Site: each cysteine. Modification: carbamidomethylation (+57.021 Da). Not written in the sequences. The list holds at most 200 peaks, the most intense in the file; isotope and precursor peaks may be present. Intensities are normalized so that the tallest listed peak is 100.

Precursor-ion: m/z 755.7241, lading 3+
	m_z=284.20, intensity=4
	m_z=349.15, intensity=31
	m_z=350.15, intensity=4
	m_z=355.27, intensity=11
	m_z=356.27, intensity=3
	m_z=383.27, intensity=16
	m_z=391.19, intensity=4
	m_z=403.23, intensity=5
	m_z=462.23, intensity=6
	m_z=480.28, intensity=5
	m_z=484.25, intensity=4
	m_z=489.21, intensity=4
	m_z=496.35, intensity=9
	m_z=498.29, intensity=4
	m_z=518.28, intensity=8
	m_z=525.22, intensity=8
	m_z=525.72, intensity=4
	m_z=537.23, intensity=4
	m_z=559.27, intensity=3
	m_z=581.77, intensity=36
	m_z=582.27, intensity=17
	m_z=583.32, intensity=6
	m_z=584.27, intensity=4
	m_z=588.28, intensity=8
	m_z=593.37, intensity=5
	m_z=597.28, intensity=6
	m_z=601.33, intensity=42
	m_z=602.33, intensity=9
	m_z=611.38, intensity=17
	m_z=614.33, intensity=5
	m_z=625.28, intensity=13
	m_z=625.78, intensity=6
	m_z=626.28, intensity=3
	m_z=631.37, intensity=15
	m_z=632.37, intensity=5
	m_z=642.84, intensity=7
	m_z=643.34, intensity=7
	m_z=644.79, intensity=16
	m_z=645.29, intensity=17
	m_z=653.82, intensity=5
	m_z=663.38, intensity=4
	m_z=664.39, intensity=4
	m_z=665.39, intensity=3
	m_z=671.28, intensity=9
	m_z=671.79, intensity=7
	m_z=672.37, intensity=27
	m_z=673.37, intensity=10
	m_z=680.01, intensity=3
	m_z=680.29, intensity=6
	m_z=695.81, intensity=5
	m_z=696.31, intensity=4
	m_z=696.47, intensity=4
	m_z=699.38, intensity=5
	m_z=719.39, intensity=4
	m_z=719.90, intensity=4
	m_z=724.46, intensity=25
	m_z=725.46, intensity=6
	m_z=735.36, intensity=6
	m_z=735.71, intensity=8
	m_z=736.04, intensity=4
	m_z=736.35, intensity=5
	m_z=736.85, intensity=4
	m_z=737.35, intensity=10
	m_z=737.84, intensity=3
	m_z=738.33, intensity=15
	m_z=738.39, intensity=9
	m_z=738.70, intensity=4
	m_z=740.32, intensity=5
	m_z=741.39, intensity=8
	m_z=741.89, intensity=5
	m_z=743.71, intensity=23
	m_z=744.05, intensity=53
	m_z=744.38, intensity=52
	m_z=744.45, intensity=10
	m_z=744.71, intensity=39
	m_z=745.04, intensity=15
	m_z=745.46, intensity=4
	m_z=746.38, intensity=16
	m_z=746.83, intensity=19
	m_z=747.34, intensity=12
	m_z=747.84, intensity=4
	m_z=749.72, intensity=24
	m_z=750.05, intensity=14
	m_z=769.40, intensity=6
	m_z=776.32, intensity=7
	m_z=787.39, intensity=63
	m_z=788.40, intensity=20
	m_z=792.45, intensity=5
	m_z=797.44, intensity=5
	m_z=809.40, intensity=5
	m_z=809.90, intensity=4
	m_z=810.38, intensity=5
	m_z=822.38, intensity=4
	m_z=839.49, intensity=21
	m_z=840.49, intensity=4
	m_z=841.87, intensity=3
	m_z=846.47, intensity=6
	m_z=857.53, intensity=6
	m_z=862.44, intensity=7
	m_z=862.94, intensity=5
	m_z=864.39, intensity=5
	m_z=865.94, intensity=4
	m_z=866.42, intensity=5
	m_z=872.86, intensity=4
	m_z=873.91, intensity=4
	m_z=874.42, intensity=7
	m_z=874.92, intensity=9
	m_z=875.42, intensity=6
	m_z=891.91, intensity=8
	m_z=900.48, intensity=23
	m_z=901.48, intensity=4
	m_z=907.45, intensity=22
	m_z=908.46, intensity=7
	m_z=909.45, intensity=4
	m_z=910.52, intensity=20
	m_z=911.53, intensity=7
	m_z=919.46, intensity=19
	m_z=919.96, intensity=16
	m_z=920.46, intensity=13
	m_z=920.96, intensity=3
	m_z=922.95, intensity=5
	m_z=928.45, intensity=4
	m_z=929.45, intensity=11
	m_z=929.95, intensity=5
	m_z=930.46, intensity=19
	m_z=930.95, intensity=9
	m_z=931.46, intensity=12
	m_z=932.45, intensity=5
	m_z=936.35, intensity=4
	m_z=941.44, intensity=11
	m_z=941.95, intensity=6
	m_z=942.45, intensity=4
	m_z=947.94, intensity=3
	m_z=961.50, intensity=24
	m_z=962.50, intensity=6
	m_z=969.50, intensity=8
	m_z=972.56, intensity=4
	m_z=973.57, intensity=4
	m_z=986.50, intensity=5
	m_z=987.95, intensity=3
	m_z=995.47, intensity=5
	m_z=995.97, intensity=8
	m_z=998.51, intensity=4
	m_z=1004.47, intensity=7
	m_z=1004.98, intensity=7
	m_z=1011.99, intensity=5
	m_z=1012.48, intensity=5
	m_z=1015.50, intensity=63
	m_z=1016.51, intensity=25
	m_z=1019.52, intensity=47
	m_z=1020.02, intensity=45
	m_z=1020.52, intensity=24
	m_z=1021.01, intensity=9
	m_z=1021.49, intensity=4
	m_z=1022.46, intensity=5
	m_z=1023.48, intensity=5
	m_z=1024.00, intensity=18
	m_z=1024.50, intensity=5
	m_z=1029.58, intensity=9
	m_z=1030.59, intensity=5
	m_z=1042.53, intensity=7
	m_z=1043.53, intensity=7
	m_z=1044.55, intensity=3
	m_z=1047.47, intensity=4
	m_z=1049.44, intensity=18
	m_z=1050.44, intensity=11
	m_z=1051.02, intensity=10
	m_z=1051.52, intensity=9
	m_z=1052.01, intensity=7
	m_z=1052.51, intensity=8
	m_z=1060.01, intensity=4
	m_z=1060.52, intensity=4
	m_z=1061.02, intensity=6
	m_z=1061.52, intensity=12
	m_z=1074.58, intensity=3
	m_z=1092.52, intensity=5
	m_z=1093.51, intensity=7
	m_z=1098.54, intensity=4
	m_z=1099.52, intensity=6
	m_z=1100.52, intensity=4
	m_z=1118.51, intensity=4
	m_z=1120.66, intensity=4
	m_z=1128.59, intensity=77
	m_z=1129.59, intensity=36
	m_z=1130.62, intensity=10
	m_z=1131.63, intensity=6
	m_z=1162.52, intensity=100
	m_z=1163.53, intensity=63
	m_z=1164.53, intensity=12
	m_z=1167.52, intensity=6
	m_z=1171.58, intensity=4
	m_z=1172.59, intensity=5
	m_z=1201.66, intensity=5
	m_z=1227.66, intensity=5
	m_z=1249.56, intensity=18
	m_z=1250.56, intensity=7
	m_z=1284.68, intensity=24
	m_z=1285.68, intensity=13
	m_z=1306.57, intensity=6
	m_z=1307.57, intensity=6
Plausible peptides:
#1 QVTVNNGDTIATGDLLIEIEK + a sodium ion in place of a proton (+21.982 Da) (site open) (40%)
#2 none of these (60%)
Annotation: 518.28 (y_4+); 601.33 (y_11++); 631.37 (y_5+); 632.37 (y_5+ isotope); 680.01 (y_19+++); 744.45 (y_6+); 745.46 (y_6+ isotope); 749.72 (p-H2O+++); 750.05 (p-H2O+++ isotope); 857.53 (y_7+); 862.44 (y_16++); 862.94 (y_16++ isotope); 919.46 (y_17++); 919.96 (y_17++ isotope); 920.46 (y_17++ 2nd isotope); 920.96 (y_17++ 3rd isotope); 972.56 (y_8+); 973.57 (y_8+ isotope); 1019.52 (y_19++); 1020.02 (y_19++ isotope); 1020.52 (y_19++ 2nd isotope); 1021.01 (y_19++ 3rd isotope); 1029.58 (y_9+); 1030.59 (y_9+ isotope); 1047.47 (b_10-NH3+); 1118.51 (b_11-NH3+); 1130.62 (y_10+); 1131.63 (y_10+ isotope); 1201.66 (y_11+)

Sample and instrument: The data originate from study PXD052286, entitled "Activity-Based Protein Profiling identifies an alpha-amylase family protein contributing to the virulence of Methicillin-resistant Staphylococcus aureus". The origin of the sample is Staphylococcus aureus. Sample details: strain: USA300 JE2; material: cells; medium: tryptic soy agar with 100 mM MgCl2; time: 24 h growth; extract: streptavidin enrichment of probe-labelled proteins. Enzyme used for proteolysis: trypsin. The peptide ions were fragmented by CID; the mass spectrometer was LTQ Orbitrap.